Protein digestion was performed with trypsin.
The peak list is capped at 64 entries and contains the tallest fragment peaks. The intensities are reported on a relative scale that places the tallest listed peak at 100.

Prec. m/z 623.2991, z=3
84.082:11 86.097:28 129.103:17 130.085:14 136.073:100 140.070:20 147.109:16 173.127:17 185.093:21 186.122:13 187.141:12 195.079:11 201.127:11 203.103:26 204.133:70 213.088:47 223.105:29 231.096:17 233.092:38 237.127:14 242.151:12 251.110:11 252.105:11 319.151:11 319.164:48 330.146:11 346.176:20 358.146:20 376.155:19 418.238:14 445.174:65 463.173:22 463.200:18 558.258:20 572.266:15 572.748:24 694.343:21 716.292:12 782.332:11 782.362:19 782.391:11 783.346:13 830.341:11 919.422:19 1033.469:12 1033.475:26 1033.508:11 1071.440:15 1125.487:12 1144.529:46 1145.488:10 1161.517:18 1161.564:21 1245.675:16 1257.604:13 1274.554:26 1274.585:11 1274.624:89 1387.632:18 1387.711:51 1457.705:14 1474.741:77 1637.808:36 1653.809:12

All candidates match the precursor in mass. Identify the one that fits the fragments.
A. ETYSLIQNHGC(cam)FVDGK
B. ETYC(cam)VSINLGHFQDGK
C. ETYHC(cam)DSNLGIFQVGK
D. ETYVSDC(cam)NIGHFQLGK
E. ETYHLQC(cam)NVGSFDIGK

A. Count the b and y ions that match: 15 for A, 7 for B, 6 for C, 5 for D and 6 for E.

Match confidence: very high
Peak labels:
| m/z | ion |
|---|---|
| 84.082 | imm(K-NH3) |
| 86.097 | imm(L/I) |
| 129.103 | y1-H2O |
| 130.085 | y1-NH3 |
| 136.073 | imm(Y) |
| 147.109 | y1 |
| 173.127 | internal-SL-CO |
| 186.122 | y2-H2O |
| 201.127 | internal-SL |
| 203.103 | a2 |
| 204.133 | y2 |
| 213.088 | b2-H2O |
| 231.096 | b2 |
| 242.151 | internal-IQ |
| 319.164 | y3 |
| 376.155 | b3-H2O |
| 418.238 | y4 |
| 463.173 | b4-H2O |
| 572.266 | b10^2+ |
| 572.748 | y10-NH3^2+ |
| 694.343 | y12^2+ |
| 782.362 | y7 |
| 919.422 | y8 |
| 1033.469 | y9 |
| 1144.529 | y10-NH3 |
| 1161.517 | y10 |
| 1257.604 | y11-NH3 |
| 1274.585 | y11 |
| 1387.711 | y12 |
| 1457.705 | y13-NH3 |
| 1474.741 | y13 |
| 1637.808 | y14 |